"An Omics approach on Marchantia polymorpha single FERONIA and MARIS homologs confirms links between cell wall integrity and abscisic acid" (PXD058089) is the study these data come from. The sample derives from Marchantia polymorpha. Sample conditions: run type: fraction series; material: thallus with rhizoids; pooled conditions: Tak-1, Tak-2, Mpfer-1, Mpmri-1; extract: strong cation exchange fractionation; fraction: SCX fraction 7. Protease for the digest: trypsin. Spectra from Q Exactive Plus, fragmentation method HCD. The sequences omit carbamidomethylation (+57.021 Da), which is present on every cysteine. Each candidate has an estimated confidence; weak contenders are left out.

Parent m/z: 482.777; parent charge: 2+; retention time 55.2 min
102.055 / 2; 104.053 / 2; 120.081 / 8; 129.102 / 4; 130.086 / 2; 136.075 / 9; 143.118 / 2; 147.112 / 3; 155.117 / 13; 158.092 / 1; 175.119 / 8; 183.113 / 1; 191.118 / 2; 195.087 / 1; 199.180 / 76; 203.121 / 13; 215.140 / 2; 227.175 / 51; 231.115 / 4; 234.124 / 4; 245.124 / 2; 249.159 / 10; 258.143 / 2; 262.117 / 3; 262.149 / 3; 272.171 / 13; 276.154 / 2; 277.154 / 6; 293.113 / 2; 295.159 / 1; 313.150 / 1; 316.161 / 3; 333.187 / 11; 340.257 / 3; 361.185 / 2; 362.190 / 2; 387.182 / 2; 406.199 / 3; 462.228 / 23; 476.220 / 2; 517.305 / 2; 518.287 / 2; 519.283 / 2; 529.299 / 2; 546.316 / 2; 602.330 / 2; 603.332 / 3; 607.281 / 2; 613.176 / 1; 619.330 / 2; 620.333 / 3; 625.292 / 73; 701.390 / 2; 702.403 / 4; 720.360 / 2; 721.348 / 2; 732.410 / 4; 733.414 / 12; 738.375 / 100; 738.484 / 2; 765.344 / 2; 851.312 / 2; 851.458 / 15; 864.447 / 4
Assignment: LLIYEASR (confidence 0.99)
PTMs: none | Calculated mass: 963.5389 Da | Matched intensity: 74% | Bonds covered: 7 of 7 | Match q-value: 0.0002
Annotated peaks: {"immonium E": 102.055, "immonium Y": 136.075, "y1-NH3": 158.092, "y1": 175.119, "a2": 199.180, "b2": 227.175, "y2-NH3": 245.124, "int. IY-CO": 249.159, "y2": 262.149, "int. IY": 277.154, "int. YE": 293.113, "y5^2": 313.150, "y3-NH3": 316.161, "y3": 333.187, "b3": 340.257, "int. IYE": 406.199, "y4": 462.228, "y5-H2O": 607.281, "y5": 625.292, "y6-H2O": 720.360, "y6-NH3": 721.348, "y6": 738.375, "y7": 851.458}